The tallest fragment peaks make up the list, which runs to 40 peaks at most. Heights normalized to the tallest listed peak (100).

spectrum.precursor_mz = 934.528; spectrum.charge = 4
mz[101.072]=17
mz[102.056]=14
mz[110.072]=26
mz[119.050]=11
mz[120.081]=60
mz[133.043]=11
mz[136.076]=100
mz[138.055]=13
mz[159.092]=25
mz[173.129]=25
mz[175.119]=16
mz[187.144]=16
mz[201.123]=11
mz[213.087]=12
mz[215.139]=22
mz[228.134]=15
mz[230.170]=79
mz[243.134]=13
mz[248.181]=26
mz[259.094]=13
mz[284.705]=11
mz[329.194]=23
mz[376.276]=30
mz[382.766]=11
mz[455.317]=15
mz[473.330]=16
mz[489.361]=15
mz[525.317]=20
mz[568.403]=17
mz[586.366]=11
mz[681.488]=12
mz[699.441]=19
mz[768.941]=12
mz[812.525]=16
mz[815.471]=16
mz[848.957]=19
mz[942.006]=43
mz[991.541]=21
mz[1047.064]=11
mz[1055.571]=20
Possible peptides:
  MPK(+229.16)IITILEEEVQVSVC(+57.02)GLYTYGK(+229.16)PVPGR | 90%
Modified residues: a TMT 6/10/11-plex tag on K3, carbamidomethylation on C17 and a TMT 6/10/11-plex tag on K24 | Formula: C164[13C]8H282N38[15N]2O47S2 | Matched intensity: 53% | Bonds covered: 10 of 28 | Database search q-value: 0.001 | Organism: Bos taurus | Neutral mass: 3734.083 Da
Fragment annotation: 101.072: Q immonium; 102.056: E immonium; 133.043: C(cam) immonium; 136.076: Y immonium; 175.119: y1+; 230.170: cleaved tag; 329.194: y3+; 525.317: y5+; 568.403: PK(+229.16)I internal; 681.488: PK(+229.16)II internal; 699.441: b4+; 768.941: y12++; 812.525: b5+; 848.957: y13++; 942.006: y15++; 991.541: y16++; 1047.064: y17-NH3++; 1055.571: y17++

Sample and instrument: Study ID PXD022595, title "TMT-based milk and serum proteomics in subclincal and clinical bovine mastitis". Origin (species): Bos taurus. Sample details: material: serum. Proteins were digested with trypsin. Spectra were acquired on Q Exactive.